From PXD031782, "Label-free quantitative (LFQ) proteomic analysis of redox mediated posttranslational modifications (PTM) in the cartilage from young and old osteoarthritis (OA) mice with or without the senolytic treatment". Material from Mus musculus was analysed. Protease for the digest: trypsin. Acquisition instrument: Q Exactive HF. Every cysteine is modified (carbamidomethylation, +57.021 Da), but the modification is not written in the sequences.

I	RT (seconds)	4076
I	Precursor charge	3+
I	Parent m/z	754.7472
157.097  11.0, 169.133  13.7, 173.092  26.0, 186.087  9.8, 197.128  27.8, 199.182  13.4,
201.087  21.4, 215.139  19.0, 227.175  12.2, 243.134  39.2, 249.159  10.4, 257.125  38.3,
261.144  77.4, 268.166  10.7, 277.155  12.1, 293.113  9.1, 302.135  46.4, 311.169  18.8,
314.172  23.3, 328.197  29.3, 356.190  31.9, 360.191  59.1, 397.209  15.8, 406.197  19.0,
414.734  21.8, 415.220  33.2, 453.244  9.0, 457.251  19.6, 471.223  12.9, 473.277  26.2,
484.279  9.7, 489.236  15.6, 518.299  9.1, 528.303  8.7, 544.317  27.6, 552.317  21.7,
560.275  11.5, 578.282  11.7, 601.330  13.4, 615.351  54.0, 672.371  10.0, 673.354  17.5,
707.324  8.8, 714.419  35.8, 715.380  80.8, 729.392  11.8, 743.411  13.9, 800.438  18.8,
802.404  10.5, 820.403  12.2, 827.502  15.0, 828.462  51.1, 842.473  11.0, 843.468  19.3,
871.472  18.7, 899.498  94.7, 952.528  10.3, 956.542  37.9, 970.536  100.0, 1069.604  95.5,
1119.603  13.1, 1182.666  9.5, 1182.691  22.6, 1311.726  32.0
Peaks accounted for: 157.097 b2; 169.133 internal PV-CO; 173.092 internal TA; 186.087 internal GAG; 197.128 internal PV; 199.182 internal IL-CO; 201.087 internal AE; 215.139 internal LT; 227.175 internal IL; 243.134 y2-H2O; 249.159 internal YL-CO; 257.125 internal GAGA; 261.144 y2; 268.166 internal APV; 277.155 internal YL; 293.113 internal EY; 302.135 internal TAE; 314.172 internal AEI; 328.197 a5; 356.190 b5; 360.191 internal PVY; 406.197 internal LEY; 415.220 internal LTAE; 453.244 b6; 473.277 internal PVYL; 544.317 internal PVYLA; 552.317 b7; 615.351 internal PVYLAA; 715.380 b8; 828.462 b9; 899.498 b10; 952.528 b11-H2O; 970.536 b11; 1069.604 b12; 1182.691 b13; 1311.726 b14
Call: VGAGAPVYLAAVLEYLTAEILE (99%)
Modifications: none
Chemical formula: C106H168N22O32
Calculated mass: 2261.2195 Da
Mass error: +0.1 ppm
Measured neutral mass: 2261.220 Da
Specificity: one end was not made by the enzyme